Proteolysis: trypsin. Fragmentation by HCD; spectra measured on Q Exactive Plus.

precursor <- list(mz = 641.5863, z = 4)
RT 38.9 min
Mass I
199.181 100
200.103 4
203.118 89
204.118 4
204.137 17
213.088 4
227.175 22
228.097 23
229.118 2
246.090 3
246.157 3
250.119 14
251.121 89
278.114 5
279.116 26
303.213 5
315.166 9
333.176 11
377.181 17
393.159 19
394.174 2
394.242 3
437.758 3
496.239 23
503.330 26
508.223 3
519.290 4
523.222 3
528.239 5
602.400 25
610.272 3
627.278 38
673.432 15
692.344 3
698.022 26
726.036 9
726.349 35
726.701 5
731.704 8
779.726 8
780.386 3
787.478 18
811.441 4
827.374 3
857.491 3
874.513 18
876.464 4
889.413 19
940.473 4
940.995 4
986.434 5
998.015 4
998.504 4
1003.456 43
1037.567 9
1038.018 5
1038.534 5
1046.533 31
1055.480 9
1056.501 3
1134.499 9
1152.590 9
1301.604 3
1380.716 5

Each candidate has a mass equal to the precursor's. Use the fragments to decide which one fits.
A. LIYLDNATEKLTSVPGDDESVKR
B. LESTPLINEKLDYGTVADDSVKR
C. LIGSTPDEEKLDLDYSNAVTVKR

C. b and y ions that find a matching peak: 5 for A, 2 for B and 19 for C.

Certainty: very strong
Fragment assignments: 199.18 = a_2; 227.18 = b_2; 303.21 = y_2; 394.24 = y_7 2+; 437.76 = y_8 2+; 503.33 = y_4; 519.29 = y_9 2+; 602.40 = y_5; 673.43 = y_6; 698.02 = y_18 3+; 731.70 = y_19 3+; 779.73 = y_21 3+; 787.48 = y_7; 811.44 = y_14 2+; 857.49 = y_8-NH3; 874.51 = y_8; 998.02 = y_17 2+; 1037.57 = y_9; 1038.02 = y_18-NH3 2+; 1046.53 = y_18 2+; 1152.59 = y_10; 1380.72 = y_12